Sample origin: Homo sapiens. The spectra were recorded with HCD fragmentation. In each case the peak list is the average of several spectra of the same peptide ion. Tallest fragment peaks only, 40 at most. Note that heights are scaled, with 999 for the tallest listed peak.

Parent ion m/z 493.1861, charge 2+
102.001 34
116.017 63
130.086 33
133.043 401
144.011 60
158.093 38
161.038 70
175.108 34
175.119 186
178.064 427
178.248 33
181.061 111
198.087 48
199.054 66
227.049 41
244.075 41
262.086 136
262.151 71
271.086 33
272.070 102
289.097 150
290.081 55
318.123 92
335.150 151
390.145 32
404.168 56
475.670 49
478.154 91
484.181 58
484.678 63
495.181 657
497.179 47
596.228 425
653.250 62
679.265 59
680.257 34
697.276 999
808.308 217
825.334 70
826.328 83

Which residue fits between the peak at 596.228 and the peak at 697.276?
With a residue mass of 101.048, threonine (T) matches the gap of 101.048.

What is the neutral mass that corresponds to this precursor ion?
A neutral mass of 984.358 Da follows from (m/z − 1.00728) × 2.

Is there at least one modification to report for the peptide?
Yes. On the peptide: carbamidomethylation on C1, carbamidomethylation on C5 and carbamidomethylation on C6.

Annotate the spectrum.
175.119: y1
335.150: y2
495.181: y3
596.228: y4
697.276: y5
825.334: y6
289.097: b2
390.145: b3
158.093: y1-17
318.123: y2-17
478.154: y3-17
679.265: y5-18
808.308: y6-17
404.168: y6-18^2+
271.086: b2-18
272.070: b2-17
133.043: a1
484.181: p-18^2+
484.678: p-17^2+
244.075: int TC[Carbamidomethyl]-18
262.086: int TC[Carbamidomethyl]
680.257: y5-18 isotope

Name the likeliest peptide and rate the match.
C[Carbamidomethyl]QTTC[Carbamidomethyl]C[Carbamidomethyl]R, firm

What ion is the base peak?
The m/z 697.276 peak is y5, meaning the last 5 residues (TTCCR), charge 1+.

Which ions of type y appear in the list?
y1, y2, y3, y4, y5 and y6.

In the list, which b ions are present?
b2 and b3.

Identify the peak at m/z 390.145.
The peak at m/z 390.145 belongs to b3, i.e. the first 3 residues (CQT), charge 1+.